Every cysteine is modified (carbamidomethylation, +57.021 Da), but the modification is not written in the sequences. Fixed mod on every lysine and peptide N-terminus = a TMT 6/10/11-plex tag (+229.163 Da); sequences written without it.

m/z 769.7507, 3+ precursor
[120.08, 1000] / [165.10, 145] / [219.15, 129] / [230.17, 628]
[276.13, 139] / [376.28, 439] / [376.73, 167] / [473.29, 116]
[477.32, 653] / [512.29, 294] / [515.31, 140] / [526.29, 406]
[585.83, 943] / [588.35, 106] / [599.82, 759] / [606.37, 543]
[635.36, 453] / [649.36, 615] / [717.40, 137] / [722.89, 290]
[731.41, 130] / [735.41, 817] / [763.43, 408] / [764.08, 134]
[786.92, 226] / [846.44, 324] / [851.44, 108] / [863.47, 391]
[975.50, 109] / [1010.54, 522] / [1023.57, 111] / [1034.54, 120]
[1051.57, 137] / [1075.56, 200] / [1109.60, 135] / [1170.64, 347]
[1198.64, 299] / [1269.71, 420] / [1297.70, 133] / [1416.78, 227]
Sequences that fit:
  ERPPAPSSFVFQEETK (high)
Modifications: only the fixed ones; Calculated mass: 2306.2312 Da; Precursor error: -0.4 ppm; Backbone bonds with an ion: 9 of 15; Organism: Homo sapiens; Precursor neutral mass: 2306.230 Da; Residues whose order the peaks leave open: E1-R2, P3-S8
Interpreted peaks: Imm-F at 120.08, tag ion at 230.17, internal-FQ at 276.13, y1 at 376.28, y2 at 477.32, b2 at 515.31, b8++ at 526.29, y3-H2O at 588.35, b9++ at 599.82, y3 at 606.37, b10++ at 649.36, y4-H2O at 717.40, b11++ at 722.89, y4 at 735.41, b5-NH3 at 763.43, precursor-NH3+++ at 764.08, b12++ at 786.92, y5-NH3 at 846.44, b13++ at 851.44, y5 at 863.47, y6 at 1010.54, a8 at 1023.57, b8-NH3 at 1034.54, b8 at 1051.57, y7 at 1109.60, a9 at 1170.64, b9 at 1198.64, a10 at 1269.71, b10 at 1297.70

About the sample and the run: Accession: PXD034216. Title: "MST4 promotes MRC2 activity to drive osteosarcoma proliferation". Sample source (organism): Homo sapiens. The sample: strain: SaOS-2; material: osteosarcoma cells; tmt mix: MST4 overexpression and empty vector control, three replicates each. The peptides result from digestion with trypsin. Measured on Orbitrap Fusion (HCD).